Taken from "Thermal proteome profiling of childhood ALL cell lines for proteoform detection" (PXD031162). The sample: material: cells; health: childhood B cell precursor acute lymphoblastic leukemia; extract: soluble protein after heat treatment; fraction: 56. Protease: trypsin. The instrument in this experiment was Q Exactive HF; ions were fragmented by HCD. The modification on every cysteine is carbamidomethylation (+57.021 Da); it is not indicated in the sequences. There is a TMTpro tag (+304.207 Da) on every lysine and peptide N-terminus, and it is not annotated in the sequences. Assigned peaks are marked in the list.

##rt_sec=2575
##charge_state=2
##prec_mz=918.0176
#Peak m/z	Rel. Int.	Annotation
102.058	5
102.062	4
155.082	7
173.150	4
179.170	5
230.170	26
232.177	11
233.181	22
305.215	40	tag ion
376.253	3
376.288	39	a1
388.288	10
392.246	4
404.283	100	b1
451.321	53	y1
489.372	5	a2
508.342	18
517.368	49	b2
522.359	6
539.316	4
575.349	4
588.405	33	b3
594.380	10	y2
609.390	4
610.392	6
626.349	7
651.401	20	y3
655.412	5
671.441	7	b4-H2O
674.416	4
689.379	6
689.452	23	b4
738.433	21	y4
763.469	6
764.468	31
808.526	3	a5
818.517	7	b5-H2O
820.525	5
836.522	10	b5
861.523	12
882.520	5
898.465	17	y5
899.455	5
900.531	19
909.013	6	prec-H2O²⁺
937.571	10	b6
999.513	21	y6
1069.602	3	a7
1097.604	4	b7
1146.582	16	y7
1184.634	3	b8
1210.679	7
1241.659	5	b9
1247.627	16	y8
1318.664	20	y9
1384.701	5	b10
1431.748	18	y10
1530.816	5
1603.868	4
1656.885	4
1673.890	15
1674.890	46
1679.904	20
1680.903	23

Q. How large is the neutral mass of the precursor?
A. The value is 1834.021 Da, the product of (m/z − 1.00728) and 2.

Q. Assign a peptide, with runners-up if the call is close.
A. VIATFTCSGE[Methyl]K, probable

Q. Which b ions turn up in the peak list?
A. b1, b2, b3, b4, b5, b6, b7, b8, b9 and b10.